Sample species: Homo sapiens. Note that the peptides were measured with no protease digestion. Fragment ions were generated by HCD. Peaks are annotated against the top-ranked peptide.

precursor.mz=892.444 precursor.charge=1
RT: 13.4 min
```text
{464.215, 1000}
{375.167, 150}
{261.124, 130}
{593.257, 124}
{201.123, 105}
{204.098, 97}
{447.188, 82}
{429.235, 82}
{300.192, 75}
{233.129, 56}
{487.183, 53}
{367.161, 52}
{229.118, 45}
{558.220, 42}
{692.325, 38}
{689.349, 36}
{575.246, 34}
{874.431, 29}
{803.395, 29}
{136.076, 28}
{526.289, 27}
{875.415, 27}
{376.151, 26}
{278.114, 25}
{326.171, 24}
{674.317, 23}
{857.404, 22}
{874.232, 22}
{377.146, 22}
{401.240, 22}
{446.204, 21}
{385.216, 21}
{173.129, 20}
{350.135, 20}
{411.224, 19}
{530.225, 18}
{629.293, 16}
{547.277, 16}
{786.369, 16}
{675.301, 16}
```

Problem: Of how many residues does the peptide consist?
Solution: Residues: 8.

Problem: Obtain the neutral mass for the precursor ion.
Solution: 891.437 Da; that is (m/z − 1.00728) times 1.

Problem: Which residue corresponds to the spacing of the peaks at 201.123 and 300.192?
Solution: Difference 99.069, in line with valine (V) (residue mass 99.068).

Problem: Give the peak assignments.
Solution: 204.098 y2 +NA, 367.161 y3 +Y, 464.215 y4 +P, 593.257 y5 +E, 692.325 y6 +V, 201.123 b2 +TV, 300.192 b3 +V, 429.235 b4 +E, 526.289 b5 +P, 689.349 b6 +Y, 803.395 b7 +N, 446.204 y4-H2O, 447.188 y4-NH3, 575.246 y5-H2O, 674.317 y6-H2O, 675.301 y6-NH3, 411.224 b4-H2O, 786.369 b7-NH3, 173.129 a2, 401.240 a4, 874.431 prec-H2O, 875.415 prec-NH3, 229.118 internal VE, 233.129 internal PY-CO, 261.124 internal PY, 278.114 internal YN, 326.171 internal VEP, 375.167 internal PYN, 136.076 Y immonium

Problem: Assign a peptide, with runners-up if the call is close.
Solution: TVVEPYNA
Reliability: very strong, 99%